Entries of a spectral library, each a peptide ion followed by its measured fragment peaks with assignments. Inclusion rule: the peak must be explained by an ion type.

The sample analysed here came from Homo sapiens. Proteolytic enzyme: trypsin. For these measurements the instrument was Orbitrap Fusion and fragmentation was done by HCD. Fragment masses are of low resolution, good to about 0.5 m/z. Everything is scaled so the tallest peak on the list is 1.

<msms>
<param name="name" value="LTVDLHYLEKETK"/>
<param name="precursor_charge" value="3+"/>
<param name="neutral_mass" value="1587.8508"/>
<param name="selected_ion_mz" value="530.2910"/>
<mass_to_charge>129.1 147.1 187.2 215.2 248.2 377.2 505.3 581.0 634.4 638.5 688.1 729.5 738.6 747.4 842.4 910.5 1030.6 1047.5 1048.6 1160.6 1275.8</mass_to_charge>
<i>0.326 0.208 1.000 0.461 0.176 0.071 0.221 0.303 0.125 0.239 0.680 0.200 0.825 0.207 0.097 0.271 0.051 0.131 0.089 0.022 0.041</i>
<label>"y1-H2O" "y1" "a2" "b2" "y2" "y3" "y4" "y9^2" "y5" "y10^2" "y11^2" "y12-H2O^2" "y12^2" "y6" "b7" "y7" "y8-NH3" "y8" "y8 13C" "y9" "y10"</label>
</msms>
Match probability: 0.99

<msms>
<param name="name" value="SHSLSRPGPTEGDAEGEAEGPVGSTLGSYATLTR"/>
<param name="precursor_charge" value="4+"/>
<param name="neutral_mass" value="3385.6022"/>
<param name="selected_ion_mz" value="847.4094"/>
<mass_to_charge>175.2 225.1 389.2 472.2 561.4 661.3 668.2 696.9 761.4 790.1 811.3 854.6 868.5 890.0 954.6 981.5 983.0 1081.3 1169.6 1178.6 1194.7 1226.6 1227.6 1325.6 1326.7 1422.8 1481.6 1504.6 1521.8 1529.5</mass_to_charge>
<i>0.183 0.163 0.082 0.126 0.170 0.171 0.245 0.406 0.233 0.272 0.473 0.652 0.847 0.430 0.558 0.505 1.000 0.336 0.182 0.318 0.261 0.328 0.250 0.074 0.057 0.067 0.030 0.038 0.033 0.063</i>
<label>"y1" "b2" "y3" "y4-H2O" "y5" "b13^2" "b6" "b14^2" "b15^2" "b16^2" "y7" "b17^2" "y8" "b18^2" "b19^2" "y9" "b20^2" "b22^2" "y11" "a12" "b25-H2O^2" "y12" "y12 13C" "y13" "y13 13C" "y14" "y30^2" "b15-NH3" "b15" "y31-H2O^2"</label>
</msms>
Match probability: 0.99

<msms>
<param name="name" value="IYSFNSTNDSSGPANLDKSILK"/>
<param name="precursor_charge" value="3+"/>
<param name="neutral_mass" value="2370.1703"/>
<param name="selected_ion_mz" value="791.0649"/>
<mass_to_charge>129.1 136.1 147.1 242.2 249.2 260.2 277.1 364.2 373.3 460.3 550.0 578.7 588.3 779.6 785.4 865.1 874.1 930.7 947.5 1004.5 1048.3 1129.9 1155.7 1329.7 1330.8 1353.5 1444.8 1445.9 1659.9</mass_to_charge>
<i>0.667 0.642 0.200 0.240 0.610 0.315 0.297 0.193 0.160 0.150 0.262 0.227 0.225 0.349 0.402 0.253 0.303 0.257 0.235 0.238 1.000 0.275 0.182 0.153 0.119 0.070 0.053 0.049 0.043</i>
<label>"y1-H2O" "imm Y" "y1" "y2-H2O" "a2" "y2" "b2" "b3" "y3" "y4" "y10^2" "y11^2" "y5" "y15^2" "precursor-H2O^3" "y17-H2O^2" "y17^2" "y8 or y18^2" "b18-H2O^2" "y19^2" "y20^2" "y21^2" "y11" "y13" "y13 13C" "b13-NH3" "y14" "y14 13C" "y16"</label>
</msms>
Match probability: 0.99

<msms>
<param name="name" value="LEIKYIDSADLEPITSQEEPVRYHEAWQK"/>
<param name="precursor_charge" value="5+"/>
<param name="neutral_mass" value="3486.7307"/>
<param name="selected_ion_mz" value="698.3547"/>
<mass_to_charge>129.1 159.1 215.2 243.1 258.1 356.2 461.2 484.2 532.3 575.0 629.9 657.6 722.0 760.5 786.6 850.6 875.5 894.2 935.8 944.7 962.6 1001.3 1049.8 1130.6 1148.6 1149.6 1261.7 1313.7 1390.8 1442.7</mass_to_charge>
<i>0.088 0.044 0.212 0.227 0.078 0.040 0.067 0.038 0.086 0.178 0.114 0.243 0.137 0.098 0.237 0.160 0.082 0.396 0.101 1.000 0.064 0.198 0.323 0.049 0.352 0.224 0.025 0.032 0.019 0.010</i>
<label>"y1-H2O" "imm W" "a2" "b2" "y2-NH3" "b3" "y3" "b4" "y4" "b10^2" "y15^3" "y10^2" "y11^2" "b6" "y12^2" "y13^2" "b7" "y14^2" "y15-H2O^2 or y15-NH3^2" "y15^2" "b8" "y16^2" "y17^2" "b10-H2O" "b10" "b10 13C" "b11" "y10" "b12" "y11"</label>
</msms>
Match probability: 0.99